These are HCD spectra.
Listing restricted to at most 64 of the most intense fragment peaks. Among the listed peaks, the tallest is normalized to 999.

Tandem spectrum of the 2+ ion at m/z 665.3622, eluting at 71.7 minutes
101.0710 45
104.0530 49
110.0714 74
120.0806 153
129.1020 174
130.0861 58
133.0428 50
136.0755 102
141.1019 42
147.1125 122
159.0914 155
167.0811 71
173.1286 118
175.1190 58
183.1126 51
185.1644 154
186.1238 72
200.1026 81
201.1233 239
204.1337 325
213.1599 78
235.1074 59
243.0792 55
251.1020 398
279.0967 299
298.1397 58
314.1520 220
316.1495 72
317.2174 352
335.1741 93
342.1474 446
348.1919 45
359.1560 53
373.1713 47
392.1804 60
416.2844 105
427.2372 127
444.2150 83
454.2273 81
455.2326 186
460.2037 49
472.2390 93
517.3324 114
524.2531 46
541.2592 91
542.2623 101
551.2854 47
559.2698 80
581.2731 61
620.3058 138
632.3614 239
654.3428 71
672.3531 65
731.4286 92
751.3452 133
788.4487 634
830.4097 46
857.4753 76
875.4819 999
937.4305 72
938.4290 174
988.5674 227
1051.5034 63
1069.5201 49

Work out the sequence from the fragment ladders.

Precursor: m/z 665.3622; charge: 2+; neutral mass: 1328.710 Da.

y ions read from the C-terminal end; the starting point is water plus a proton (19.018):
y1 147.1125: +128.0947 = K
y2 204.1337: +57.0212 = G
y3 317.2174: +113.0837 = L/I
y4 416.2844: +99.0670 = V
y5 517.3324: +101.0480 = T
y6 632.3614: +115.0290 = D
y7 731.4286: +99.0672 = V
y8 788.4487: +57.0201 = G
y9 875.4819: +87.0332 = S
y10 988.5674: +113.0855 = L/I
Subtract the last y ion from the whole peptide (MH+): 341.15 = a gap (residues unknown)

With a proton (1.007) as the starting point, the b ladder from the N-terminus reads:
b? 243.0792: +242.0719 = a gap (residues unknown)
b? 342.1474: +99.0682 = V
b? 455.2326: +113.0852 = L/I
b? 542.2623: +87.0297 = S

What the steps support is <gap 242.0719>VLSGVDTVLGK; they leave the rest open. L = Leu or Ile.

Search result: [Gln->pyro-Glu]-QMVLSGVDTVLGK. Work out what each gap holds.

[Gln->pyro-Glu]-QM accounts for the 242.0719 gap (calc. 242.073).
Calculated mass 1328.701 Da; observed 1328.710 Da.

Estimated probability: 99%
Fragment assignments: 101.0710 (immonium Q) | 104.0530 (immonium M) | 129.1020 (y1-H2O) | 130.0861 (y1-NH3) | 147.1125 (y1) | 173.1286 (internal-LS-CO) | 183.1126 (internal-LS-H2O) | 185.1644 (internal-VL-CO) | 186.1238 (y2-H2O) | 201.1233 (internal-LS) | 204.1337 (y2) | 213.1599 (internal-VL) | 243.0792 (b2) | 298.1397 (internal-VDT-H2O) | 314.1520 (a3) | 316.1495 (internal-VDT) | 317.2174 (y3) | 342.1474 (b3) | 359.1560 (internal-SGVD) | 373.1713 (internal-GVDT) | 416.2844 (y4) | 427.2372 (a4) | 455.2326 (b4) | 517.3324 (y5) | 524.2531 (b5-H2O) | 542.2623 (b5) | 581.2731 (b6-H2O) | 632.3614 (y6) | 731.4286 (y7) | 788.4487 (y8) | 857.4753 (y9-H2O) | 875.4819 (y9) | 988.5674 (y10)